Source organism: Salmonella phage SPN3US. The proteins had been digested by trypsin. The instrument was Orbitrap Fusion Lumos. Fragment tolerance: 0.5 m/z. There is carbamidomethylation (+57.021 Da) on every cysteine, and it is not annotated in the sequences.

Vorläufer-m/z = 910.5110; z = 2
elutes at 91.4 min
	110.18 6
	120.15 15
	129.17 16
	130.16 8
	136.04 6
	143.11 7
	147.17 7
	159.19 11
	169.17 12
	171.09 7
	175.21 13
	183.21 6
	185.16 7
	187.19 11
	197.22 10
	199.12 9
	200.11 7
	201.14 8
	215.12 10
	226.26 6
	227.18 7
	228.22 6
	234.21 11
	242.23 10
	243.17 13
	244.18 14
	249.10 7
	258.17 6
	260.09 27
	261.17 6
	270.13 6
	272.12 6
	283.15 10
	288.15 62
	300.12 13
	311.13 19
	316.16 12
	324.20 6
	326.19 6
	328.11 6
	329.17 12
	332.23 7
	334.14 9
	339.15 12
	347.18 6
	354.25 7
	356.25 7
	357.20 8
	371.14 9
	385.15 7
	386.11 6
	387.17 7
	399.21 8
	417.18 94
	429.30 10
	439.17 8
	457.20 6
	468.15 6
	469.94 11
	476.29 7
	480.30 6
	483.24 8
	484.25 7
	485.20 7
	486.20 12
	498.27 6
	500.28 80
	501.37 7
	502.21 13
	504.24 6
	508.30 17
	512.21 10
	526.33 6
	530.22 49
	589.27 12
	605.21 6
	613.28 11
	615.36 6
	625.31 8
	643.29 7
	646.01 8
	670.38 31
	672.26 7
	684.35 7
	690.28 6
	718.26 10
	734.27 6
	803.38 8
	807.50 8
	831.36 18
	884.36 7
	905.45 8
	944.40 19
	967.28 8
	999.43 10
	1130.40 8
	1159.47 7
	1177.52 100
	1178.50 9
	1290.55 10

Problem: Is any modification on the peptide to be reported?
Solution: No, none.

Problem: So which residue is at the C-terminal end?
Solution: K (lysine).

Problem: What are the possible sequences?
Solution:
1. TWELIPLCHPLLLSK | high, 99%

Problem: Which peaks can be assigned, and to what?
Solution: 147.17 = y1 | 159.19 = Imm-W | 234.21 = y2 | 260.09 = a2 | 270.13 = b2-H2O | 288.15 = b2 | 329.17 = y3-H2O | 347.18 = y3 | 399.21 = b3-H2O | 417.18 = b3 | 502.21 = a4 | 512.21 = b4-H2O | 530.22 = b4 | 589.27 = y10^2 | 615.36 = a5 | 625.31 = b5-H2O | 643.29 = b5 | 646.01 = y11^2 | 670.38 = y6 | 807.50 = y7 | 1177.52 = y10 | 1178.50 = y10 isotope